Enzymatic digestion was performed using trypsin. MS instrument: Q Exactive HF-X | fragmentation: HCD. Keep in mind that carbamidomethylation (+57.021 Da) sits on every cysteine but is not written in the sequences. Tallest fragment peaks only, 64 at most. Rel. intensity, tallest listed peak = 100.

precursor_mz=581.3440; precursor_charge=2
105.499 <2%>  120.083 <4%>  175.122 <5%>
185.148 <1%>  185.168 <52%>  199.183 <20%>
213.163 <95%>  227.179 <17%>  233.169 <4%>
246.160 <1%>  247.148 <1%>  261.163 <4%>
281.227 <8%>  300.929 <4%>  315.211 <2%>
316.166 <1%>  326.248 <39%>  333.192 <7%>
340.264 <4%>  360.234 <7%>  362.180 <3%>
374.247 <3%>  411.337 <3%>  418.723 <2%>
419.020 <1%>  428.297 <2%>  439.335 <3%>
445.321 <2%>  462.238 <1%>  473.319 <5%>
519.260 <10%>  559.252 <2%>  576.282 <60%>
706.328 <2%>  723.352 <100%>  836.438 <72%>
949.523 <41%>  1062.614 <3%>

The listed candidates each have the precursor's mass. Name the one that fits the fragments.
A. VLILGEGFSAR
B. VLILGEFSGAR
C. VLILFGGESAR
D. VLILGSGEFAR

Option C, VLILFGGESAR.

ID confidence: secure
Annotated peaks: 120.083 is imm F, 175.122 is y1, 185.168 is a2, 199.183 is int. LI-28, 213.163 is b2, 227.179 is int. LI, 233.169 is int. LF-28, 246.160 is y2, 261.163 is int. LF, 316.166 is y3-17, 326.248 is b3, 333.192 is y3, 340.264 is int. LIL, 362.180 is y7(2+), 374.247 is int. ILF, 411.337 is a4, 418.723 is y8(2+), 439.335 is b4, 462.238 is y4, 519.260 is y5, 559.252 is y6-17, 576.282 is y6, 706.328 is y7-17, 723.352 is y7, 836.438 is y8, 949.523 is y9, 1062.614 is y10